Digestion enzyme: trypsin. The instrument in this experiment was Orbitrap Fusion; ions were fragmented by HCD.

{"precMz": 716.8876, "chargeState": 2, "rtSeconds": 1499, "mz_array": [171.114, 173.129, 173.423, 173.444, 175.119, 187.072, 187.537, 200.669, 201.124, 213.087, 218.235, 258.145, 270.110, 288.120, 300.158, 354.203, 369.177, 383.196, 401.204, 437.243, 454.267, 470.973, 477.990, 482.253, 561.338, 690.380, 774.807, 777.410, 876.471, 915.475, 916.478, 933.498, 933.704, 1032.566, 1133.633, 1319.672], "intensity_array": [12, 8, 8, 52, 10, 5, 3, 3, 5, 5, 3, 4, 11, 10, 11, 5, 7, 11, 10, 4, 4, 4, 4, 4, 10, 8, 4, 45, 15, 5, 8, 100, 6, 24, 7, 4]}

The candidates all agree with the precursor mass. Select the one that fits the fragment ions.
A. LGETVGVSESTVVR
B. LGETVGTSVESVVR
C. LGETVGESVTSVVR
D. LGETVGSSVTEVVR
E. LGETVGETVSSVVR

A fits best. b and y ions matched: 12 for A, 9 for B, 10 for C, 9 for D and 9 for E.

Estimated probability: 0.99
Peak assignments:
- 933.498: y9
- 777.410: y7
- 1032.566: y10
- 876.471: y8
- 171.114: b2
- 300.158: b3
- 270.110: GET-H2O internal
- 383.196: b4-H2O
- 288.120: GET internal
- 175.119: y1
- 401.204: b4
- 561.338: y5
- 690.380: y6
- 916.478: y9-NH3
- 173.129: TV-CO internal
- 1133.633: y11
- 187.072: GE internal
- 915.475: y9-H2O
- 201.124: TV internal
- 482.253: b5-H2O
- 1319.672: y13
- 258.145: TVG internal